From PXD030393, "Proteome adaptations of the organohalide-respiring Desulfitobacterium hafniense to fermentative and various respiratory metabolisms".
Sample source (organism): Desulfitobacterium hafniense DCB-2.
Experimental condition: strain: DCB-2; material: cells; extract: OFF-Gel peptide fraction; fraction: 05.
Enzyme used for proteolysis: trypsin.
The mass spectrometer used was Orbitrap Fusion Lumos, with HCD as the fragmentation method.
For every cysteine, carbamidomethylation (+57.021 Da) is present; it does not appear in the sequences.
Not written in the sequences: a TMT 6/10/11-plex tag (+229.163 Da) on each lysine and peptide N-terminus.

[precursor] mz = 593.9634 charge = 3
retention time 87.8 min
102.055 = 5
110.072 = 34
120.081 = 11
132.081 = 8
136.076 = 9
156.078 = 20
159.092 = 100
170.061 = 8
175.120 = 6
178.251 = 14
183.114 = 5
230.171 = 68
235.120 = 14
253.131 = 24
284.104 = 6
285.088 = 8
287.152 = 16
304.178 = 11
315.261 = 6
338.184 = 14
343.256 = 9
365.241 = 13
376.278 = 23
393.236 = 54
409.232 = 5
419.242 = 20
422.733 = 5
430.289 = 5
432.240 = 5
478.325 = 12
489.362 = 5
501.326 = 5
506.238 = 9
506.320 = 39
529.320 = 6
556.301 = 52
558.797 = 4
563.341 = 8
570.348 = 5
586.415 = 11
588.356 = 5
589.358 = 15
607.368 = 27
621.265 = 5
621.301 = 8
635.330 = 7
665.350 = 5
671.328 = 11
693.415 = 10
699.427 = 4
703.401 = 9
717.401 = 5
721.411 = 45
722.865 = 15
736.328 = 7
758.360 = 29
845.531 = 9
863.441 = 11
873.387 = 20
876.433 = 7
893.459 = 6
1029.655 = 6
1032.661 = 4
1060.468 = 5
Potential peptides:
* YITNWDSDFRPH 99%
PTMs: only the fixed ones
Bonds covered: 11 of 11
Protein: Peptidoglycan glycosyltransferase (Dhaf_2771, B8FX76)
Organism: Desulfitobacterium hafniense
Measured neutral mass: 1778.868 Da
Matched peaks: y(1) = 156.078; y(2) = 253.131; y(3) = 409.232; y(4) = 556.301; y(5) = 671.328; y(6) = 758.360; y(7) = 873.387; b(1) = 393.236; b(2) = 506.320; b(3) = 607.368; b(4) = 721.411; y(2)-H2O = 235.120; b(3)-H2O = 589.358; b(4)-H2O = 703.401; a(1) = 365.241; a(2) = 478.325; a(4) = 693.415; int FR = 304.178; int SDFR = 506.238; immonium H = 110.072; immonium F = 120.081; immonium Y = 136.076; immonium W = 159.092; cleaved tag = 230.171